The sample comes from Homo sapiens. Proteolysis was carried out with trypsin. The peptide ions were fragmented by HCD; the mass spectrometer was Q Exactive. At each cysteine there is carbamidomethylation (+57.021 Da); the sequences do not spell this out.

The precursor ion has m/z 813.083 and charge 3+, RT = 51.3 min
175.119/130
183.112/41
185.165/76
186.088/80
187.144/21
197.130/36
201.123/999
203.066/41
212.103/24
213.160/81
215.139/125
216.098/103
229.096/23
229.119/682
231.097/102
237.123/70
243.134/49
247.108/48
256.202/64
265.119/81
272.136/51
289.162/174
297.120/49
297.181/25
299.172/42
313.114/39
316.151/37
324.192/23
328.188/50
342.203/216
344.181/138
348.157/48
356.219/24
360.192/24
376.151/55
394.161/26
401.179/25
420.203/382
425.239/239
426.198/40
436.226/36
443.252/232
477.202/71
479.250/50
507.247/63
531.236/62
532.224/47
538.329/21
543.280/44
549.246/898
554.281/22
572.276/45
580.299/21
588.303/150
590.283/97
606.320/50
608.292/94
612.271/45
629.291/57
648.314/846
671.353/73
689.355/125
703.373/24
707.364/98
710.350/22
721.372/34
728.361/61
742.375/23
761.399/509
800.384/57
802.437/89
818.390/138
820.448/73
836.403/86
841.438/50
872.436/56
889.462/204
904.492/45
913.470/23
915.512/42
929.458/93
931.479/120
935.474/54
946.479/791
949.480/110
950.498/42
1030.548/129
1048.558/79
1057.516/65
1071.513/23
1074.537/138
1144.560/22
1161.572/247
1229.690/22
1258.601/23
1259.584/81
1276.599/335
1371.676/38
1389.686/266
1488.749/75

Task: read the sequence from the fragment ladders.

Precursor at m/z 813.083 and 3+, hence neutral mass 2436.227 Da.

y series | from C-terminus | start H2O + H+ (19.018):
y1 175.119: +156.101 = R
y2 289.162: +114.043 = N
y3 420.203: +131.041 = M
y4 549.246: +129.043 = E
y5 648.314: +99.068 = V
y6 761.399: +113.085 = L/I
y7 889.462: +128.063 = Q
y8 946.479: +57.017 = G
y9 1074.537: +128.058 = Q
y10 1161.572: +87.035 = S
y11 1276.599: +115.027 = D
y12 1389.686: +113.087 = L/I
y13 1488.749: +99.063 = V
Difference between MH+ and the last y ion: 948.49 = a gap (residues unknown)

With a proton (1.007) as the starting point, the b ladder from the N-terminus reads:
b2 229.119: +228.112 = a gap that fits D + L/I, or E + V, or M + P (order open)
b3 342.203: +113.084 = L/I
b4 443.252: +101.049 = T
b5 606.320: +163.068 = Y
b6 707.364: +101.044 = T
b7 836.403: +129.039 = E
b9 1048.558: +212.155 = a gap that fits L/I + V (order open)

Given the precursor mass, the b ion at 836.403 and the y ion at 1488.749 break bonds that are 113.09 apart: L/I

What the steps support is <gap 228.112>LTYTELVLDSQGQLVEMNR; they leave the rest open. Leu and Ile weigh the same, so both are written L.

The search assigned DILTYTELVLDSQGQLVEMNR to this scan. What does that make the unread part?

228.112: DI, 228.111 by calculation
Total: 2436.221 Da calculated, 2436.227 Da from the precursor.

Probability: 99%
Peak labels: y1 = 175.119 | int(LV-CO) = 185.165 | int(QG) = 186.088 | int(LT-CO) = 187.144 | int(LT-H2O) = 197.130 | a2 = 201.123 | int(DS) = 203.066 | int(LV) = 213.160 | int(LT) = 215.139 | int(SQ) = 216.098 | b2 = 229.119 | int(TE) = 231.097 | int(TY-CO) = 237.123 | int(EL) = 243.134 | int(TY-H2O) = 247.108 | int(TY) = 265.119 | y2-NH3 = 272.136 | y2 = 289.162 | int(GQL) = 299.172 | y5-NH3²⁺ = 316.151 | b3-H2O = 324.192 | int(VLD) = 328.188 | b3 = 342.203 | int(TEL) = 344.181 | int(YTE-H2O) = 376.151 | int(YTE) = 394.161 | int(SQGQ) = 401.179 | y3 = 420.203 | b4-H2O = 425.239 | y7-H2O²⁺ = 436.226 | b4 = 443.252 | int(LTYT) = 479.250 | int(YTEL) = 507.247 | y4-H2O = 531.236 | y4-NH3 = 532.224 | y4 = 549.246 | b5-H2O = 588.303 | b5 = 606.320 | y5 = 648.314 | b6-H2O = 689.355 | b6 = 707.364 | y6 = 761.399 | b7-H2O = 818.390 | b7 = 836.403 | y7-NH3 = 872.436 | y7 = 889.462 | y8-NH3 = 929.458 | b8-H2O = 931.479 | y8 = 946.479 | b9-H2O = 1030.548 | b9 = 1048.558 | y9-NH3 = 1057.516 | y9 = 1074.537 | y10 = 1161.572 | y11 = 1276.599 | y12-H2O = 1371.676 | y12 = 1389.686 | y13 = 1488.749